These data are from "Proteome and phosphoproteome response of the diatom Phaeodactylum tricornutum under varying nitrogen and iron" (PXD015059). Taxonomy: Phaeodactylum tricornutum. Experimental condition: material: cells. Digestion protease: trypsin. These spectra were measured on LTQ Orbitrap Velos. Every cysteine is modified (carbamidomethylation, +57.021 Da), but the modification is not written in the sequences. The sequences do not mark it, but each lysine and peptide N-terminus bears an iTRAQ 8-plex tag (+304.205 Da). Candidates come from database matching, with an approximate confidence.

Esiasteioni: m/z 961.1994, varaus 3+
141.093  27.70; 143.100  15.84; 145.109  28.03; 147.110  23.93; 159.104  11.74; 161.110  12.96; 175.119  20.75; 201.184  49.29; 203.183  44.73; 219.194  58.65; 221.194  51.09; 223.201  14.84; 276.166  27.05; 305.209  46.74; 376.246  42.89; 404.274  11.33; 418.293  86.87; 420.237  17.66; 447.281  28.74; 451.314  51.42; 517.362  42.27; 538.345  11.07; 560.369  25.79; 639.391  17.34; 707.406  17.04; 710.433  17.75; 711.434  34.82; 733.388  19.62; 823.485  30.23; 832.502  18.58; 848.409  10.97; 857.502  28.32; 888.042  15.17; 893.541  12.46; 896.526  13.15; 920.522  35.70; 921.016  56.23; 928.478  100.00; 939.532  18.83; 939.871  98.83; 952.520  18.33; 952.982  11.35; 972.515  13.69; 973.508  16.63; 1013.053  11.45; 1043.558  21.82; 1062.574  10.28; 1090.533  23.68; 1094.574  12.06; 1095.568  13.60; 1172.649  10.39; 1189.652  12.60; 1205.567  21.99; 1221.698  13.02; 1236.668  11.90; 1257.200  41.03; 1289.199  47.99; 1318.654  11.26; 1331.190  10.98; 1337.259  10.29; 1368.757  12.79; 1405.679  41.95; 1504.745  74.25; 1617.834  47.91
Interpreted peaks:
451.314: y1 +K
538.345: y2 +S
639.391: y3 +T
710.433: y4 +A
857.502: y5 +F
972.515: y6 +D
1043.558: y7 +A
823.485: y10^2 +AVK
376.246: b1 +A
447.281: b2 +A
560.369: b3 +L
707.406: b4 +M[Oxidation]
1236.668: b9
1013.053: b14^2
1172.649: b17^2 +FAT
939.871: parent-CH4SO^3
305.209: whole tag
Top hit: AALM[Oxidation]LEATDAVKADFATSK
P(correct): 99%
Other contenders: nothing close
Mods: oxidation on M4 | Calculated mass: 2880.6035 Da | Precursor error: -9.4 ppm | Bond coverage: 12 of 18 | Organism: Phaeodactylum tricornutum | Measured neutral mass: 2880.576 Da | Order not shown by the fragments: L5-D9, A10-K12